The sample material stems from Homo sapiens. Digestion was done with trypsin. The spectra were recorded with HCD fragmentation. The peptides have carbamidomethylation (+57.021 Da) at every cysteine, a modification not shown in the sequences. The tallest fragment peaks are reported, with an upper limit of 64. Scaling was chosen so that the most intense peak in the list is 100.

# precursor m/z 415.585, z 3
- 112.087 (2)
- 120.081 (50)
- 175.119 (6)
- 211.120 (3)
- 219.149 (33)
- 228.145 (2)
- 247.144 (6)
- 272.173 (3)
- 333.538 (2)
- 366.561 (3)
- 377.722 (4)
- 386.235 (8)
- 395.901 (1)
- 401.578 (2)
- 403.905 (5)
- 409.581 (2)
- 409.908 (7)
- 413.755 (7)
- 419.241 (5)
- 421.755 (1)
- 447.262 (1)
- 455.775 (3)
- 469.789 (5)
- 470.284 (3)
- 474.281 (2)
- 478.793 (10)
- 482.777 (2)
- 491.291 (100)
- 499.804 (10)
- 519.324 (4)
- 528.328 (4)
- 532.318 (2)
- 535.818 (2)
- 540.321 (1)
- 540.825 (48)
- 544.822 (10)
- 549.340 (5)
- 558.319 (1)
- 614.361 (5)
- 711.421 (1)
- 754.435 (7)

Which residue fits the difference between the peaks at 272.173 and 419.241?
For a gap of 147.068, the match is phenylalanine (F), with residue mass 147.068.

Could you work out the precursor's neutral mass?
Evaluating 3 × (m/z − 1.00728) gives 1243.733 Da.

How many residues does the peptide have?
It has 10 residues.

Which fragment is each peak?
175.119 y1
272.173 y2
419.241 y3
386.235 y6++
499.804 y8++
333.538 y8+++
549.340 y9++
366.561 y9+++
247.144 b2
474.281 b4
413.755 b7++
535.818 b9++
558.319 y4-NH3
754.435 y6-NH3
377.722 y6-NH3++
455.775 y7-NH3++
491.291 y8-NH3++
540.825 y9-NH3++
219.149 a2
409.581 p-H2O+++
409.908 p-NH3+++
228.145 int(AR)
112.087 imm(R-NH3)
120.081 imm(F)

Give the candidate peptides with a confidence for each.
1) FVARPVRFPR [0.99]